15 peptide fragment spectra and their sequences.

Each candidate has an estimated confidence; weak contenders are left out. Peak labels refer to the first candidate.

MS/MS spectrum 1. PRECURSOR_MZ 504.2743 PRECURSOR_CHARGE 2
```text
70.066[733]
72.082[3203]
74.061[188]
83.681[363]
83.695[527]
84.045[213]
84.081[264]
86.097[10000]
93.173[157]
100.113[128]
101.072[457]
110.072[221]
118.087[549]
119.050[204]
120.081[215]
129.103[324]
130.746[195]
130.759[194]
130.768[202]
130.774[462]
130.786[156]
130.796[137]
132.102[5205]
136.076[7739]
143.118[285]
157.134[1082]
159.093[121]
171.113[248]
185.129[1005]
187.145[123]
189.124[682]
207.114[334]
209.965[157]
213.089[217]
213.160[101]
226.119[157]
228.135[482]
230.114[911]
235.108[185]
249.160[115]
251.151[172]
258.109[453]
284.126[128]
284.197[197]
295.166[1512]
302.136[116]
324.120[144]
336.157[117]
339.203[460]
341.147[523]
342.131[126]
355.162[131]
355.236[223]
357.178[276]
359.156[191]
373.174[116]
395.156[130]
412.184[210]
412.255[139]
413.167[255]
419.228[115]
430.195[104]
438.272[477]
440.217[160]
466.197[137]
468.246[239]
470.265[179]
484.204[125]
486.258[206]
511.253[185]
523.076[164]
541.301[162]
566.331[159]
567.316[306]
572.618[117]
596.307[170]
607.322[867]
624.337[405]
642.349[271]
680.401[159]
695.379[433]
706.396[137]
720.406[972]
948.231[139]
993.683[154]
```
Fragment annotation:
imm L/I	86.097
imm Y	136.076
y1	132.102
imm V	72.082
y2	295.166
a2	157.134
b2	185.129
int. QE-28	230.114
int. QET-18	341.147
int. VQ	228.135
imm Q	101.072
int. QE	258.109
b7-18	695.379
b6-18	624.337
int. AY-28	207.114
int. VQE	357.178
b6	642.349
imm E-18	84.045
b3	284.197
int. QET	359.156
imm T	74.061
int. AY	235.108
int. LVQE	470.265
b5	541.301
b4	412.255
int. ETA-18	284.126
int. TAY	336.157
int. ETA	302.136
int. QETA	430.195
int. LV	213.160
Sequence: ALVQETAYI
Conf.: confident, 99%
Other possibilities: n/a
Modifications: none
Mass error: +0.5 ppm
Explained intensity: 72%
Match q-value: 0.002

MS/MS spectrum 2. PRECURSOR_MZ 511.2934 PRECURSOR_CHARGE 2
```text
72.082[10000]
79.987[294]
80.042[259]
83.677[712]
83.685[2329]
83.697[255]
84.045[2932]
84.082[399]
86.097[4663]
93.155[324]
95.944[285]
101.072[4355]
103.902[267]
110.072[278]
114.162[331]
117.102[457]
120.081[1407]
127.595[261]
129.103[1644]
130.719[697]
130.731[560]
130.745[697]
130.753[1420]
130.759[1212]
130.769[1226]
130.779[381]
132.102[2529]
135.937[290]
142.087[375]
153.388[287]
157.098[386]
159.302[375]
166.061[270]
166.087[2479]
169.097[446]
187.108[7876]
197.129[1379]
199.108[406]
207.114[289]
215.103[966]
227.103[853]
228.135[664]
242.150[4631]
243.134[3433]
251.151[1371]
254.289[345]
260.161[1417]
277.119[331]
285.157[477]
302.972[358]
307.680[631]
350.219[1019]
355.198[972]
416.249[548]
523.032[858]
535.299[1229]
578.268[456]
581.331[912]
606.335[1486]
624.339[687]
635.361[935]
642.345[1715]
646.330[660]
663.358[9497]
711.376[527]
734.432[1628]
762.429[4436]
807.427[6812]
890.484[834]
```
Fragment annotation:
imm V	72.082
b7	663.358
imm L/I	86.097
y2-18	242.150
b8	762.429
imm Q	101.072
y2-17	243.134
imm Q-17	84.045
y1	132.102
int. VG-28	129.103
a8	734.432
b6	606.335
y2	260.161
b2	251.151
b5	535.299
b3	350.219
a7	635.361
b9	890.484
int. VQ	228.135
b7-17	646.330
y4	416.249
int. VGQ	285.157
int. VG	157.098
imm H	110.072
Sequence: IHVGQAGVQI
Conf.: confident, 99%
Other possibilities: n/a
Modifications: none
Mass error: +0.6 ppm
Explained intensity: 58%
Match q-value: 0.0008

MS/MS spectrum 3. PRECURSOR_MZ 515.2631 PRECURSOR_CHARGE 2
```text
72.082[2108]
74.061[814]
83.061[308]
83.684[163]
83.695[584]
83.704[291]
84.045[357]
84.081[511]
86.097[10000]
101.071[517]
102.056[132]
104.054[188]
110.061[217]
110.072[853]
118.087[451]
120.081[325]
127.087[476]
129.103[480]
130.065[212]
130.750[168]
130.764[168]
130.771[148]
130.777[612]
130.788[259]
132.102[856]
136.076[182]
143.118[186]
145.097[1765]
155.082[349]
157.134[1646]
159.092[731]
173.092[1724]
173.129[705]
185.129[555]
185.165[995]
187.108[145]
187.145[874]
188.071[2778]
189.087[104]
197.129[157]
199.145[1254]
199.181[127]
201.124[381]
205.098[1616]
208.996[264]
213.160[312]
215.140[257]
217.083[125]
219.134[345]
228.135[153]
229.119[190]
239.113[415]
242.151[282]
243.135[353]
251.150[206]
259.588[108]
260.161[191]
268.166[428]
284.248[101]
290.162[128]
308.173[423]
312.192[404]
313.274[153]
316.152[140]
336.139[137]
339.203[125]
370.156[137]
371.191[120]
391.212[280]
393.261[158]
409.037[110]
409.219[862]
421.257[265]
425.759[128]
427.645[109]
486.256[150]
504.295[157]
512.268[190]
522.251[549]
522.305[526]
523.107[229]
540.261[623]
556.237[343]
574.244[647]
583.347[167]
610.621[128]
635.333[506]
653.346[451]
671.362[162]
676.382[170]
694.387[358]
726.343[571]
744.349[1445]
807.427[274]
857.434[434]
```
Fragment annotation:
imm L/I	86.097
a2	145.097
b2	173.092
y1	205.098
y6	744.349
int. TI-28	187.145
int. GLHT	409.219
imm H	110.072
imm T	74.061
imm W	159.092
y4	574.244
y6-18	726.343
y7	857.434
b3-18	268.166
int. GLH	308.173
int. HT	239.113
b7	694.387
b2-18	155.082
y4-18	556.237
int. IGLH	421.257
int. TI	215.140
int. LH	251.150
imm M	104.054
b7-18	676.382
int. TI-18	197.129
y2	336.139
int. HTM	370.156
Sequence: ATIGLHTMW
Conf.: confident, 98%
Other possibilities: n/a
Modifications: none
Mass error: +0.3 ppm
Explained intensity: 49%
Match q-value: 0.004

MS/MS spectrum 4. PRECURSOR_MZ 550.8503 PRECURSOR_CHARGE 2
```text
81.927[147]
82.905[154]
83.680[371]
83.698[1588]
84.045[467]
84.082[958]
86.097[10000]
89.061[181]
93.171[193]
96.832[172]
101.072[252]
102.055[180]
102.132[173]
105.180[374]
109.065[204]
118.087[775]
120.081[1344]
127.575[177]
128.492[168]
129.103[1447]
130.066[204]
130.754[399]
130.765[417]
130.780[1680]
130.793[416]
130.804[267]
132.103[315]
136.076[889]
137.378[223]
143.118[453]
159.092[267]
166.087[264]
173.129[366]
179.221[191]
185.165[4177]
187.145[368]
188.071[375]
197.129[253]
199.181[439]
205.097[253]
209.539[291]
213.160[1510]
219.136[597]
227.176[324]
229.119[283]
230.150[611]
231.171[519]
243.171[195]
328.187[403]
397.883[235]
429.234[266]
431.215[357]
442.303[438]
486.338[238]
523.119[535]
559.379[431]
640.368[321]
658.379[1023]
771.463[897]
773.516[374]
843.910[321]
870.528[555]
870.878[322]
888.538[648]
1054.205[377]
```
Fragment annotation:
imm L/I	86.097
a2	185.165
b2	213.160
imm K-17	84.082
b7	771.463
y1	118.087
y8	888.538
int. TK	230.150
b8	870.528
y2	231.171
int. LTKV	442.303
y5	559.379
b3	328.187
y7	773.516
int. DTLT	431.215
int. LD	229.119
b4	429.234
Sequence: VLDTLTKVLV
Conf.: confident, 99%
Other possibilities: n/a
Modifications: none
Mass error: +0.7 ppm
Explained intensity: 53%
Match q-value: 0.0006

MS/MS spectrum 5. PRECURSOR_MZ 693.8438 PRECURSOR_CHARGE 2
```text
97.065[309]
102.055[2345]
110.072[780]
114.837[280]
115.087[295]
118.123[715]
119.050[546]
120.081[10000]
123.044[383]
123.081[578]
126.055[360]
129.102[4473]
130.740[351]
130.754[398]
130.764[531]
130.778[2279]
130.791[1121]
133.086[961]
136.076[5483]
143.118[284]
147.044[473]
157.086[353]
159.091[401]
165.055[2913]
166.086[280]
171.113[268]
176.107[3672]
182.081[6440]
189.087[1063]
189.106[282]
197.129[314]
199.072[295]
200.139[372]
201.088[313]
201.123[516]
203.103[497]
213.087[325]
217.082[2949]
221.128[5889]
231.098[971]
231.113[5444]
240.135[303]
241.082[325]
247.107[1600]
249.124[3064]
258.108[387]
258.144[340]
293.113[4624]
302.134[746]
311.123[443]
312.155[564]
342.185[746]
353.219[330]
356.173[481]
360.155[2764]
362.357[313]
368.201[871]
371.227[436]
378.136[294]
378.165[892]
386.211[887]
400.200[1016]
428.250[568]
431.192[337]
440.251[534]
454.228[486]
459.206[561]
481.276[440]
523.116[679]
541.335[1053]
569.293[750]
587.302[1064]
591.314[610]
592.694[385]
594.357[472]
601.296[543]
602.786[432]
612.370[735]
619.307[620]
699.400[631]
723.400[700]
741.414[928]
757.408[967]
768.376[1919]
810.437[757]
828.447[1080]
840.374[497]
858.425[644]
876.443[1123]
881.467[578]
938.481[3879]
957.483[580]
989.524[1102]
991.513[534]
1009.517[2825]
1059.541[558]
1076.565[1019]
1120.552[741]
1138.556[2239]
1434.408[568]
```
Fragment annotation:
imm F	120.081
y1	182.081
a2	221.128
imm Y	136.076
b2-18	231.113
y2-18	293.113
y8	938.481
b2	249.124
int. SE	217.082
y9	1009.517
b3-18	360.155
imm E	102.055
y10	1138.556
y6	768.376
b8	876.443
b9	989.524
int. SE-28	189.087
b10	1076.565
int. TE	231.098
b3	378.165
int. TEA	302.134
y10-18	1120.552
b6	619.307
a6	591.314
y7	881.467
int. GLKE	428.250
int. ELSE	459.206
b10-17	1059.541
b6-18	601.296
y9-18	991.513
int. LS	201.123
int. TE-28	203.103
y2	311.123
int. LKE	371.227
int. EAG	258.108
int. KE	258.144
b4-18	431.192
int. LKE-18	353.219
int. TE-18	213.087
int. EA	201.088
int. KE-18	240.135
int. SE-18	199.072
int. GL-28	143.118
int. GL	171.113
Sequence: FTEAGLKELSEY
Conf.: confident, 99%
Other possibilities: n/a
Modifications: none
Mass error: +1.1 ppm
Explained intensity: 63%
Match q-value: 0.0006

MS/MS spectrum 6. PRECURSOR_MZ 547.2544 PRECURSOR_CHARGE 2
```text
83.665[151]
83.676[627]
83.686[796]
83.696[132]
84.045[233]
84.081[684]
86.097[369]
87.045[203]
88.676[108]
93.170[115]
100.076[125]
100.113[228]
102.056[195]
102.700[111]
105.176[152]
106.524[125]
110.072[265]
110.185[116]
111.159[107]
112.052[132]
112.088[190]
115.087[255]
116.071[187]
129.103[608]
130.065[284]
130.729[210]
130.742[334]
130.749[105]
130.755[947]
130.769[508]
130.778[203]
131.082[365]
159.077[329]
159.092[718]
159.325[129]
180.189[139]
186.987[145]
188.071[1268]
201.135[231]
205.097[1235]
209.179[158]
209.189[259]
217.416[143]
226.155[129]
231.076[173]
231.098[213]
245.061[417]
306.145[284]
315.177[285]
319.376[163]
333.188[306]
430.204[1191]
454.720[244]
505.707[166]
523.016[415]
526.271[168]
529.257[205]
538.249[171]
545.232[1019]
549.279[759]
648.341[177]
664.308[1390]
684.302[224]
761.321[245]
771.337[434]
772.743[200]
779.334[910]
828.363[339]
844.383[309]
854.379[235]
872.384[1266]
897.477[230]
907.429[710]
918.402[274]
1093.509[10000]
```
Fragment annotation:
prec	1093.509
y5	664.308
b8-17	872.384
y1	205.097
b4	430.204
b5	545.232
y6	779.334
y4	549.279
imm W	159.092
b7-17	771.337
a2	131.082
b2	159.077
b3	315.177
y2	306.145
y7-17	918.402
y6-18	761.321
b6-17	684.302
imm R-17	112.088
prec-18^2	538.249
Sequence: ASRDDRSTW
Conf.: confident, 99%
Other possibilities: n/a
Modifications: none
Mass error: -0.5 ppm
Explained intensity: 57%
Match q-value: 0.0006

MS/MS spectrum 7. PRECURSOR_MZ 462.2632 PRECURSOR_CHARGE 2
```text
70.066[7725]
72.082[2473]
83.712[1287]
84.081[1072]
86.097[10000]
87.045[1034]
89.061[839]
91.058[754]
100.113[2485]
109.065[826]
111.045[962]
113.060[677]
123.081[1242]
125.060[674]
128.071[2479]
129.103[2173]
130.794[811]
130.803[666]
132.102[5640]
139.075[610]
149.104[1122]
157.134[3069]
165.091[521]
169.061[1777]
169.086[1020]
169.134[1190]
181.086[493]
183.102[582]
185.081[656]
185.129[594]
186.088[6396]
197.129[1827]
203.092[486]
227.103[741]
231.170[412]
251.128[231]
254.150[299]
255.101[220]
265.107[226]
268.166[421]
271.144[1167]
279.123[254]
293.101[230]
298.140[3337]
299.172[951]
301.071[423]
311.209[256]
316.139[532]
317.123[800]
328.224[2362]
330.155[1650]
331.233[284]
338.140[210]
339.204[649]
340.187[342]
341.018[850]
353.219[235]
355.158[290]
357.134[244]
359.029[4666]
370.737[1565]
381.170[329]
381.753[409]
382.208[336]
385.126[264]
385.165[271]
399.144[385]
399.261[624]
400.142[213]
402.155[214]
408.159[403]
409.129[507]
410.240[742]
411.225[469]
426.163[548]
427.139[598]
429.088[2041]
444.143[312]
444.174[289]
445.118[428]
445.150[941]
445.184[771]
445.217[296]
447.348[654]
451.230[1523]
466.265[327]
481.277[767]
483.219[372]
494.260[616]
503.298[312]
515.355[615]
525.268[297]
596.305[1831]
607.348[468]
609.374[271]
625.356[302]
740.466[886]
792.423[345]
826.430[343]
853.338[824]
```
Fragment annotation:
imm L/I	86.097
imm P	70.066
b2	186.088
y1	132.102
int. PEA	298.140
imm V	72.082
y3	328.224
b6	596.305
b2-17	169.061
b3	299.172
int. QLP	339.204
y4	399.261
int. PEAPV	494.260
int. LPEA	411.225
y6-18	607.348
int. APV	268.166
y2	231.170
b8	792.423
int. LPE	340.187
y6	625.356
b5	525.268
Sequence: GQLPEAPVI
Conf.: confident, 99%
Other possibilities: n/a
Modifications: none
Mass error: -0.6 ppm
Explained intensity: 43%
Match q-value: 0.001

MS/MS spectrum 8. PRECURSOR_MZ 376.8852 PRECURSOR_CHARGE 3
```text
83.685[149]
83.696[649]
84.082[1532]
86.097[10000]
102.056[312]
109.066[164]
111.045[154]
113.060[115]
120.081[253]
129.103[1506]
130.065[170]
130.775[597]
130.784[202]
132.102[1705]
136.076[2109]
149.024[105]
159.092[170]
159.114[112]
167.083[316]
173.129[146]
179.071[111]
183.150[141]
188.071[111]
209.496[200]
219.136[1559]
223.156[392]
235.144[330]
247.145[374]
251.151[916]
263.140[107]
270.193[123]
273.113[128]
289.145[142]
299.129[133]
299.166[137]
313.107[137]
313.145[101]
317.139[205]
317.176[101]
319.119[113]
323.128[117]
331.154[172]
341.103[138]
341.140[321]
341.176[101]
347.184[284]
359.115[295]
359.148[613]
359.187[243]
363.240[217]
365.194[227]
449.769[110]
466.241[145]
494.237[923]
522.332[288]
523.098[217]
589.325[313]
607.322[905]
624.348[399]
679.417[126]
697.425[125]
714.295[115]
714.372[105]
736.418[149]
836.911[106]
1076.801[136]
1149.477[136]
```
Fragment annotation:
imm L/I	86.097
imm Y	136.076
y1	132.102
imm K-17	84.082
b4	494.237
b2	251.151
b5	607.322
a2	223.156
int. VY-28	235.144
imm E	102.056
y4	522.332
b3-18	347.184
b3	365.194
a4	466.241
int. VY	263.140
Sequence: HLNEIKVYI
Conf.: confident, 98%
Other possibilities: n/a
Modifications: none
Mass error: -0.1 ppm
Explained intensity: 61%
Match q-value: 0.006

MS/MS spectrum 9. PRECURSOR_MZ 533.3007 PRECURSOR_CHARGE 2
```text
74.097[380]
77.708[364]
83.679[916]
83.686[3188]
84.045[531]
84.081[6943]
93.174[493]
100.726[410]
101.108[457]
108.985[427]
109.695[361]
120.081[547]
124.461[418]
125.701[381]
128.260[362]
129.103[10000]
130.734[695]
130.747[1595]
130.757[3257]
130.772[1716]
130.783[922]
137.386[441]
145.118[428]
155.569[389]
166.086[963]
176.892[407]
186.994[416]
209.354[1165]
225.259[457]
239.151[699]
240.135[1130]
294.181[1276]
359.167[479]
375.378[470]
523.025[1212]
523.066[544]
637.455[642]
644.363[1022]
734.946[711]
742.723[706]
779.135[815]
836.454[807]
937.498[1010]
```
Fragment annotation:
imm K-17	84.081
y2	294.181
b6	644.363
y8	937.498
y1	166.086
y7	836.454
imm F	120.081
imm Q-17	84.045
a1	101.108
Sequence: KTLSDVQKF
Conf.: fairly confident, 90%
Other possibilities: n/a
Modifications: none
Mass error: +0.2 ppm
Explained intensity: 27%
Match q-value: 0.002

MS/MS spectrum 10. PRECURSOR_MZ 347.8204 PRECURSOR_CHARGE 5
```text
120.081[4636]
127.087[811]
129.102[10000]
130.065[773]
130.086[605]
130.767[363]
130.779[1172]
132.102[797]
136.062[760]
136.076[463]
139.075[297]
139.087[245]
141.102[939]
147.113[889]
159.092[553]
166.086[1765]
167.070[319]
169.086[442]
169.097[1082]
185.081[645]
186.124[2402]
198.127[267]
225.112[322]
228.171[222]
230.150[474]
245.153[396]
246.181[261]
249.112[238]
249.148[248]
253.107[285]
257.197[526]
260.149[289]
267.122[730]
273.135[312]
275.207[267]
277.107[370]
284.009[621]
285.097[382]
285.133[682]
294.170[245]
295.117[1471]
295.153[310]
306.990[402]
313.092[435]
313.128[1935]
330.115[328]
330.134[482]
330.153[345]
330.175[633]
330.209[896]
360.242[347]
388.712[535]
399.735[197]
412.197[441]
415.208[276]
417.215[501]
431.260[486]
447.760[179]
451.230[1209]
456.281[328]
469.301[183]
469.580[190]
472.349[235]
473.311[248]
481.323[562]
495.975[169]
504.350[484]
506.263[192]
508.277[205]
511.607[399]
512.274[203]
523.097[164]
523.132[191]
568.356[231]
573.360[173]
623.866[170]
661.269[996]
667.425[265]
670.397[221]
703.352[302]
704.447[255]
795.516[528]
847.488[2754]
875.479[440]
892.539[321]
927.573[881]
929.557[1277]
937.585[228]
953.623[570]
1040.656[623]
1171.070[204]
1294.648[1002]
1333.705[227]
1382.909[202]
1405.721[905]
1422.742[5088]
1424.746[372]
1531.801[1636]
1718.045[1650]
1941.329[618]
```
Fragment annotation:
y1-18	129.102
imm F	120.081
y1	147.113
y1-17	130.086
imm W	159.092
y2-18	257.197
y4	504.350
b3-17	412.197
y6^2	360.242
y2	275.207
y8	937.585
b5	670.397
y8^2	469.301
Sequence: KNWLKKFASKTKKK
Conf.: fairly confident, 90%
Other possibilities: n/a
Modifications: none
Mass error: -0.7 ppm
Explained intensity: 26%
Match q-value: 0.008

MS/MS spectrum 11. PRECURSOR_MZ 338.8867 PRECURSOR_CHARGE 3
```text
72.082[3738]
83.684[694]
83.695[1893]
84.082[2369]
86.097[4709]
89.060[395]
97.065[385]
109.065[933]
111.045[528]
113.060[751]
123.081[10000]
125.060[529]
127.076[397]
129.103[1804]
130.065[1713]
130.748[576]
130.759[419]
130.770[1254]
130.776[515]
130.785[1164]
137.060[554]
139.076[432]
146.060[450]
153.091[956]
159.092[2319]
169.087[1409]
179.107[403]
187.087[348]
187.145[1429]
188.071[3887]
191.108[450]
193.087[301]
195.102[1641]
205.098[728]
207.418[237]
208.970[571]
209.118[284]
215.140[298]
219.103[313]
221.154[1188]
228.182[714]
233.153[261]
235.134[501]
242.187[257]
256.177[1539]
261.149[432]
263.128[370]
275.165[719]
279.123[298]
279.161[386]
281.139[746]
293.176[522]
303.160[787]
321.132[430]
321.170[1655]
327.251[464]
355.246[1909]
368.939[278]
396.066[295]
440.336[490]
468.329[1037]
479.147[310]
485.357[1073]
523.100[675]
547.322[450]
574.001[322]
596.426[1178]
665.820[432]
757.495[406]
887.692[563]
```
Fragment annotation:
imm L/I	86.097
imm V	72.082
imm K-17	84.082
imm W	159.092
b3	355.246
b2	256.177
b5	596.426
b4	468.329
y1	205.098
a2	228.182
a4	440.336
a3	327.251
y4	547.322
y1-18	187.087
Sequence: RVVLKTLW
Conf.: confident, 98%
Other possibilities: n/a
Modifications: none
Mass error: -0.3 ppm
Explained intensity: 30%
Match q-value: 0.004

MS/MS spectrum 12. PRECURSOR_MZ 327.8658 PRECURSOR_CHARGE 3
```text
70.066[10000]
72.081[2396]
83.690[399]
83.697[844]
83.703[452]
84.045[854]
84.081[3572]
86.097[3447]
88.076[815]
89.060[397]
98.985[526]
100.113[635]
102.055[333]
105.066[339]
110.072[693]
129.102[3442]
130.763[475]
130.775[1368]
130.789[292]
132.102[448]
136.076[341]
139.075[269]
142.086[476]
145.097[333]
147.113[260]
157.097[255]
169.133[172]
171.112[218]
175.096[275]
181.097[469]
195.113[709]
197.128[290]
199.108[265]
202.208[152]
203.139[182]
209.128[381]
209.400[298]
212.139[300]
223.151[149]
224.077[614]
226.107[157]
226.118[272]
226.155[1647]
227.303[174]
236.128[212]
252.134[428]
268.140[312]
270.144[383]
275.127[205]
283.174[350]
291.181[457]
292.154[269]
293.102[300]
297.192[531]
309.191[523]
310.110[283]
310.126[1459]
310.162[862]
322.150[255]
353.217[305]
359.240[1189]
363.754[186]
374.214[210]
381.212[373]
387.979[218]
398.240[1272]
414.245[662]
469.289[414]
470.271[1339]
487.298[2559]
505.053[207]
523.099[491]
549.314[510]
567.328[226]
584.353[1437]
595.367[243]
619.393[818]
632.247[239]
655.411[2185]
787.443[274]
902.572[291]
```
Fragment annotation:
imm P	70.066
imm K-17	84.081
imm L/I	86.097
y4	487.298
b2	226.155
y5	584.353
y4-17	470.271
b4	398.240
y3	359.240
imm Q-17	84.045
b3-18	309.191
int. PT-18	181.097
y1	132.102
int. PTA-18	252.134
y4-18	469.289
int. PTA	270.144
b2-17	209.128
b4-17	381.212
b2-17^2	105.066
int. PQ	226.118
int. PT	199.108
y5-17	567.328
int. PT-28	171.112
y2	203.139
Sequence: KPTAPQRAL
Conf.: confident, 99%
Other possibilities: n/a
Modifications: none
Mass error: -1.2 ppm
Explained intensity: 51%
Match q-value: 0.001

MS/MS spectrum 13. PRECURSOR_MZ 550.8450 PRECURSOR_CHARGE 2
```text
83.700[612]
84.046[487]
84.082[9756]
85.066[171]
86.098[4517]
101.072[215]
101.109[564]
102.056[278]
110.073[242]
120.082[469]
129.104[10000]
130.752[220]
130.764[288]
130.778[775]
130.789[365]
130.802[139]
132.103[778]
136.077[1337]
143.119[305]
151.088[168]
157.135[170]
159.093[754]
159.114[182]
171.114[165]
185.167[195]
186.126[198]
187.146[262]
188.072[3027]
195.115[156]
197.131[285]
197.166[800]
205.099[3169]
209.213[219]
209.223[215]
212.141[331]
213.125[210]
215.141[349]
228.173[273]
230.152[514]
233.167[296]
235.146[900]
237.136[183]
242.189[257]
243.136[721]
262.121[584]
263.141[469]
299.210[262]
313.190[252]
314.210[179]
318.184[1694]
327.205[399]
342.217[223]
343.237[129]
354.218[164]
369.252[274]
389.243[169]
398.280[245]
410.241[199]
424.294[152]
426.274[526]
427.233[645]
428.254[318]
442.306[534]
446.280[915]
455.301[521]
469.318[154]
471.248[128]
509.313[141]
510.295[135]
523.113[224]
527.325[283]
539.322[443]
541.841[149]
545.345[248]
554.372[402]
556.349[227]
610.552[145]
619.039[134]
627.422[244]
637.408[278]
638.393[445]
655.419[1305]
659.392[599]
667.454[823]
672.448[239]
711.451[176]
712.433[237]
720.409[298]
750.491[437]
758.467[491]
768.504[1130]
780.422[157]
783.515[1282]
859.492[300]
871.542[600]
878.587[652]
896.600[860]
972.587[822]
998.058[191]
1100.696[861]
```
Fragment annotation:
imm K-17	84.082
imm L/I	86.098
y1	205.099
y2	318.184
b6	655.419
b7	783.515
y3	446.280
prec	1100.696
b8	896.600
y8	972.587
imm W	159.093
b8-18	878.587
y7	871.542
y5	659.392
a1	101.109
b4	442.306
int. LVNV	426.274
int. NVKL	455.301
b2	230.152
y6	758.467
b6-17	638.393
b5-17	539.322
int. LVN	327.205
b2-18	212.141
int. TLVN	428.254
b6-18	637.408
int. VNV	313.190
y4	545.345
a6	627.422
b5	556.349
int. NVK	342.217
b2-17	213.125
int. TLV	314.210
b4-18	424.294
prec-18^2	541.841
b3	343.237
Sequence: KTLVNVKLW
Conf.: confident, 99%
Other possibilities: n/a
Modifications: none
Mass error: +0.1 ppm
Explained intensity: 51%
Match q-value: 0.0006

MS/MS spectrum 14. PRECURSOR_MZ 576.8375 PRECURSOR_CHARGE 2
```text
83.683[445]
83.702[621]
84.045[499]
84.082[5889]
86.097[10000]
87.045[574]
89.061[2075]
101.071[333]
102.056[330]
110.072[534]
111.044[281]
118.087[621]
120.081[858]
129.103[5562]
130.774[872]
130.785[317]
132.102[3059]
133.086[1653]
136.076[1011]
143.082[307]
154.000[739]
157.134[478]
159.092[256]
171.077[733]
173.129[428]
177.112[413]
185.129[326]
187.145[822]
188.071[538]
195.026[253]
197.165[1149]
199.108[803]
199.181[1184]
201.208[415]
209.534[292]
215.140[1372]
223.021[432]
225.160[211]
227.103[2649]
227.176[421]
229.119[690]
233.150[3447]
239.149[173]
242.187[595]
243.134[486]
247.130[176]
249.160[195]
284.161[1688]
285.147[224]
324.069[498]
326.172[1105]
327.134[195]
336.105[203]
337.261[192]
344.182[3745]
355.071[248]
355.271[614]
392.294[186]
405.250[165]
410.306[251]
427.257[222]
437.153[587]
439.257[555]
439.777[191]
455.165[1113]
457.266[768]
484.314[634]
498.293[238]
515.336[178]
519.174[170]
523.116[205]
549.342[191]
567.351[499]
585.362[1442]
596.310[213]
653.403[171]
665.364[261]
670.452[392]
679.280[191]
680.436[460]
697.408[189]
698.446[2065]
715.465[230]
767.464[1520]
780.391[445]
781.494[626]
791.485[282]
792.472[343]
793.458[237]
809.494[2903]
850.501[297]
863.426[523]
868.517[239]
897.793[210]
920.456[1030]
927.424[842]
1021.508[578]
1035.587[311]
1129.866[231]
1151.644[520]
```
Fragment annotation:
imm L/I	86.097
imm K-17	84.082
y3	344.182
b6	809.494
y3-18	326.172
imm Y	136.076
y4	457.266
y2-18	229.119
a6	781.494
y1	118.087
b2	242.187
y4-18	439.257
imm E-18	84.045
b6-17	792.472
imm E	102.056
b8	1035.587
b6-18	791.485
b2-17	225.160
b4-18	515.336
y2	247.130
b6^2	405.250
Sequence: KLKYYIPEV
Conf.: confident, 99%
Other possibilities: n/a
Modifications: none
Mass error: +1.2 ppm
Explained intensity: 36%
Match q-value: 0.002

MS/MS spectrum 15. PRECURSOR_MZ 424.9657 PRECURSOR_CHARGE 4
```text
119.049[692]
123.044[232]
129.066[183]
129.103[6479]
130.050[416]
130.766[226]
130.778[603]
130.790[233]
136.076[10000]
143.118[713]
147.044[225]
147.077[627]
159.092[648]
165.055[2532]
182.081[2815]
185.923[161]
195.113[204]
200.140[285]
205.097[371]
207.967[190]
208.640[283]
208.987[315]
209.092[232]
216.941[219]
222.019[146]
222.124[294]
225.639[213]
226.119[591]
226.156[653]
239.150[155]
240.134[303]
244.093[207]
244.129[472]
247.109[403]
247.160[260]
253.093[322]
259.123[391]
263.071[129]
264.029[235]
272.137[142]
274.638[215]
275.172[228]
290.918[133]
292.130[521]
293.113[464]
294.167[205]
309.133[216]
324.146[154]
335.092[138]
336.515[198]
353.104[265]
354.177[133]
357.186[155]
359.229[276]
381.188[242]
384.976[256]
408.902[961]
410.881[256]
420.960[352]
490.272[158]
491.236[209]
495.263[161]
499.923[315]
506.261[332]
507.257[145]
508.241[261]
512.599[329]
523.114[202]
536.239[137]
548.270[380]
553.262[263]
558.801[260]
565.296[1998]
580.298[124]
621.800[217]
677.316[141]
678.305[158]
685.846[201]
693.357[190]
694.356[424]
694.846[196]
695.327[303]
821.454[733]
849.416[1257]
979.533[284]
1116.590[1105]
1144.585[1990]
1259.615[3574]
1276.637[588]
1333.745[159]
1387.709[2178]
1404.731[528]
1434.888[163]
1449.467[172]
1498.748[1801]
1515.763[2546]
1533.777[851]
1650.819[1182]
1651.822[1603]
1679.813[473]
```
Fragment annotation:
imm Y	136.076
b9	1259.615
y1	182.081
b11	1515.763
b10	1387.709
b4	565.296
b8	1144.585
b11-17	1498.748
a8	1116.590
b6	821.454
imm W	159.092
y2-18	292.130
int. DK	244.129
y2-17	293.113
b10^2	694.356
b4-17	548.270
int. HD	253.093
y4	553.262
int. HDK	381.188
b9-17^2	621.800
b4-17^2	274.638
b3^2	225.639
int. DQ	244.093
b2	294.167
b10-17^2	685.846
b7^3	336.515
b5	693.357
b7-18^2	495.263
int. WH	324.146
int. RD	272.137
y4-17	536.239
int. QKWH	580.298
Sequence: HRRDQKWHDKQY
Conf.: confident, 99%
Other possibilities: n/a
Modifications: none
Mass error: -0.3 ppm
Explained intensity: 52%
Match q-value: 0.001

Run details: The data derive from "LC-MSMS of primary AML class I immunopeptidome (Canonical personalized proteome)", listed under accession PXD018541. The sample was taken from Homo sapiens. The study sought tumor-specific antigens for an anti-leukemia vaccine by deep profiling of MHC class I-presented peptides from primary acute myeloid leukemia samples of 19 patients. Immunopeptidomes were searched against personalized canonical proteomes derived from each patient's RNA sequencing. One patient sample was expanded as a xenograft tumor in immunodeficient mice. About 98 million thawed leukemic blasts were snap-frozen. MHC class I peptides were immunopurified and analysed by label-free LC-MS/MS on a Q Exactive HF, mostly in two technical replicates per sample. Undigested sample; no protease applied. The instrument in this experiment was Q Exactive HF.